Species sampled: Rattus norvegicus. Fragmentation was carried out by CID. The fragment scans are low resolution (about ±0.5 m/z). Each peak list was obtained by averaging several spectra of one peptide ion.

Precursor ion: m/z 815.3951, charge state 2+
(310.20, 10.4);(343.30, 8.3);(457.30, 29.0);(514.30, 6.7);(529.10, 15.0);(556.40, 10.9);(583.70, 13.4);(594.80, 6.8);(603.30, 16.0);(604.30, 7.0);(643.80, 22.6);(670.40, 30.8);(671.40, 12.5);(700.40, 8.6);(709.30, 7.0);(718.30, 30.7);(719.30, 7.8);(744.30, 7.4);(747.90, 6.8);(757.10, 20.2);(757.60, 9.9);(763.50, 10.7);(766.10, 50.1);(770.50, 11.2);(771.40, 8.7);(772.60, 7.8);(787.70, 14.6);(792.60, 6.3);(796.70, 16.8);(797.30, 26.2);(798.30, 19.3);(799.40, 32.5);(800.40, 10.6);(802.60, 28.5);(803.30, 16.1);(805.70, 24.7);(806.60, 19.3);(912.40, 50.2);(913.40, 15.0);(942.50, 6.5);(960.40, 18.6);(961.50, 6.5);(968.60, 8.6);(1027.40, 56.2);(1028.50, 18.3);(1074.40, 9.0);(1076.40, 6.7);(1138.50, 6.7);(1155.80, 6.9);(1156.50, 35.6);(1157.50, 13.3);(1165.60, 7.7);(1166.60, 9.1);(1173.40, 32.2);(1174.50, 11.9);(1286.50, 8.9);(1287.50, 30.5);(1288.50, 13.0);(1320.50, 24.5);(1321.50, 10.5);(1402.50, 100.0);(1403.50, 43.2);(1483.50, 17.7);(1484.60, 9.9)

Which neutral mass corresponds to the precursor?
The expression (m/z − 1.00728) × 2 evaluates to 1628.776 Da.

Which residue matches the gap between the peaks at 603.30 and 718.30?
Difference 115.00, in line with aspartate (D) (residue mass 115.03).

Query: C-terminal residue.
Lysine [K].

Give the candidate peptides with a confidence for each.
#1 VKDMEDLENVFYK, 99%

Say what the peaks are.
310.20,y2
514.30,y8²⁺
603.30,b5
604.30,b5 M+1
670.40,y5
671.40,y5 M+1
718.30,b6
719.30,b6 M+1
766.10,y12²⁺
799.40,y6
800.40,y6 M+1
803.30,a7
912.40,y7
913.40,y7 M+1
942.50,b8-H2O
960.40,b8
961.50,b8 M+1
1027.40,y8
1028.50,y8 M+1
1074.40,b9
1138.50,y9-H2O
1156.50,y9
1157.50,y9 M+1
1173.40,b10
1174.50,b10 M+1
1287.50,y10
1288.50,y10 M+1
1320.50,b11
1321.50,b11 M+1
1402.50,y11
1403.50,y11 M+1
1483.50,b12
1484.60,b12 M+1

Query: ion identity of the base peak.
The m/z 1402.50 peak is y11, meaning the last 11 residues (DMEDLENVFYK), charge 1+.

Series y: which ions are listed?
y2, y5, y6, y7, y8, y9, y10, y11 and y12.